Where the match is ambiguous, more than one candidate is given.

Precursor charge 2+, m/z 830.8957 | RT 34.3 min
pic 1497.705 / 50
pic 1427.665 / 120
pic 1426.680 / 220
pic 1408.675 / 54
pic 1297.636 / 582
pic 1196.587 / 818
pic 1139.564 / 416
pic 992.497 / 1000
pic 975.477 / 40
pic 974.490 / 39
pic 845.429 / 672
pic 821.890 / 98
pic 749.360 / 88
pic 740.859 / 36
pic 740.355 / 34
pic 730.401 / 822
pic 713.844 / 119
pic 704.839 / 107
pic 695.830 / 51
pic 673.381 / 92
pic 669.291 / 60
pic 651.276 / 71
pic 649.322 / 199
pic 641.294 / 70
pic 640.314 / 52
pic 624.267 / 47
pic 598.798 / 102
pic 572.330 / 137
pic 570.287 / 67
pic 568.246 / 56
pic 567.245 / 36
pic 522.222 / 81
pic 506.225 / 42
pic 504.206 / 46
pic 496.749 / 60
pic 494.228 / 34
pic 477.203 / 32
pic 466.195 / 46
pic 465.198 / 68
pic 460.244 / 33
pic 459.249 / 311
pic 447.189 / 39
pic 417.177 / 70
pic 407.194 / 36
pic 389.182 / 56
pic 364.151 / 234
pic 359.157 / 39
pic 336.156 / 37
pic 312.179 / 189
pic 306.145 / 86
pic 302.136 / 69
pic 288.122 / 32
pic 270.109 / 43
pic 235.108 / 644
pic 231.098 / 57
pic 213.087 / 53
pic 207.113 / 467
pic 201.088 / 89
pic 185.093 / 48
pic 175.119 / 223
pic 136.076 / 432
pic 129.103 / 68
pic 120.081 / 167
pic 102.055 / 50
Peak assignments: 102.055 (immonium E) | 120.081 (immonium F) | 136.076 (immonium Y) | 175.119 (y1) | 201.088 (int(AE)) | 207.113 (a2) | 213.087 (int(ET-H2O)) | 231.098 (int(ET)) | 235.108 (b2) | 270.109 (int(ETG-H2O)) | 288.122 (int(ETG)) | 302.136 (int(AET)) | 306.145 (int(TGF)) | 312.179 (y2) | 336.156 (a3) | 359.157 (int(AETG)) | 364.151 (b3) | 447.189 (b4-H2O) | 459.249 (y3) | 465.198 (b4) | 494.228 (a5) | 496.749 (y8 2+) | 504.206 (b5-H2O) | 522.222 (b5) | 570.287 (y9 2+) | 572.330 (y4) | 598.798 (y10 2+) | 640.314 (y11-H2O 2+) | 641.294 (a6) | 649.322 (y11 2+) | 651.276 (b6-H2O) | 669.291 (b6) | 673.381 (y5) | 704.839 (y12-H2O 2+) | 713.844 (y12 2+) | 730.401 (y6) | 740.355 (y13-H2O 2+) | 740.859 (y13-H2O 2+ M+1) | 749.360 (y13 2+) | 821.890 (parent-H2O 2+) | 845.429 (y7) | 974.490 (y8-H2O) | 975.477 (y8-NH3) | 992.497 (y8) | 1139.564 (y9) | 1196.587 (y10) | 1297.636 (y11) | 1408.675 (y12-H2O) | 1426.680 (y12) | 1497.705 (y13)
Leading candidate: YAETGFFDGTIFHR 99%
Formula: C78H105N19O22; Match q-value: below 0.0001

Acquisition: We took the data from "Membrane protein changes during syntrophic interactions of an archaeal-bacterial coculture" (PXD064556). The study covers Nitratidesulfovibrio vulgaris str. Hildenborough and Methanococcus maripaludis S2. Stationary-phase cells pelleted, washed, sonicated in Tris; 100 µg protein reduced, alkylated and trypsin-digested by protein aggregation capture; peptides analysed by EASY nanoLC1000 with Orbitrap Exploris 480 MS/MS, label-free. Experimental condition: treatment: monoculture; material: whole cells; medium: CCMA medium, anaerobic, 37 °C; time: stationary phase. Digest: trypsin. Setup: Orbitrap Exploris 480, HCD.